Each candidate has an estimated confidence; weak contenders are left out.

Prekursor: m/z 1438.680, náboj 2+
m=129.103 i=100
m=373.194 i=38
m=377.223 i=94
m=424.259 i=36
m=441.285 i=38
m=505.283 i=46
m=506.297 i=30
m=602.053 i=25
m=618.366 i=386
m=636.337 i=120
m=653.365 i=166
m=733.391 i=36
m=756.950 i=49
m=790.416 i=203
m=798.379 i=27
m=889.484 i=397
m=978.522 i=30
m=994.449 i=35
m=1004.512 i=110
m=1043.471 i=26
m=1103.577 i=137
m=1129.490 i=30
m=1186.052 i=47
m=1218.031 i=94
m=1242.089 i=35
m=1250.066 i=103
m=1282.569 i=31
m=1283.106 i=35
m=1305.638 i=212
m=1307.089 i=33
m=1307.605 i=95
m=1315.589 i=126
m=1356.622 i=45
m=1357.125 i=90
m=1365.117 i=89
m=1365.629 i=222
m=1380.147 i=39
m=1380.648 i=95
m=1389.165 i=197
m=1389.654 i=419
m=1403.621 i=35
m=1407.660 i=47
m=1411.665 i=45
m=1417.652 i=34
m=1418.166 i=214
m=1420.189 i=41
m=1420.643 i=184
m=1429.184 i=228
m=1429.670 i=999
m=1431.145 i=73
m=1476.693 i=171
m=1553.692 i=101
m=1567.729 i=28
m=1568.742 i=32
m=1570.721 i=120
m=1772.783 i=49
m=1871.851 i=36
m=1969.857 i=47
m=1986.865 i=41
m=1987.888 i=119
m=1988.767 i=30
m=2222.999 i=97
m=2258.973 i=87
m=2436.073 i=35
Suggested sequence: [+42.0106]-GTLKPDSTHSNEFDSDVDVGDLQMVK - confident
Modifications: acetylation on the N-terminus; Chemical formula: C121H190N32O47S; Monoisotopic mass: 2875.3182 Da; Cleavages seen: 14 of 25; From protein: Pancreatic triacylglycerol lipase (PNLIP, P16233); Position in protein: 391-416; Species: Homo sapiens; Measured neutral mass: 2875.345 Da; Order not shown by the fragments: T2-K4, P5-D6, S7-E12, F13-D14, S15-D16, M24-V25
Ion assignments:
| m/z | ion |
|---|---|
| 377.223 | y3 |
| 505.283 | y4 |
| 618.366 | y5 |
| 733.391 | y6 |
| 790.416 | y7 |
| 889.484 | y8 |
| 1004.512 | y9 |
| 1103.577 | y10 |
| 1305.638 | y12 |
| 1567.729 | y14 |
| 2222.999 | y20 |
| 1218.031 | y22++ |
| 1389.165 | y25++ |
| 1987.888 | b18 |
| 994.449 | b18++ |
| 2258.973 | b21 |
| 1365.629 | b25++ |
| 129.103 | y1-H2O |
| 1403.621 | y13-NH3 |
| 1380.147 | y25-H2O++ |
| 1380.648 | y25-NH3++ |
| 424.259 | b4-H2O |
| 636.337 | b6-H2O |
| 1553.692 | b14-H2O |
| 1969.857 | b18-H2O |
| 1307.089 | b24-H2O++ |
| 1356.622 | b25-H2O++ |
| 1357.125 | b25-NH3++ |
| 1429.670 | prec-H2O++ |
| 373.194 | int LQM |
| 1568.742 | y14 isotope |

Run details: The sample was taken from Homo sapiens. Protein cleavage by trypsin. Acquired with HCD fragmentation.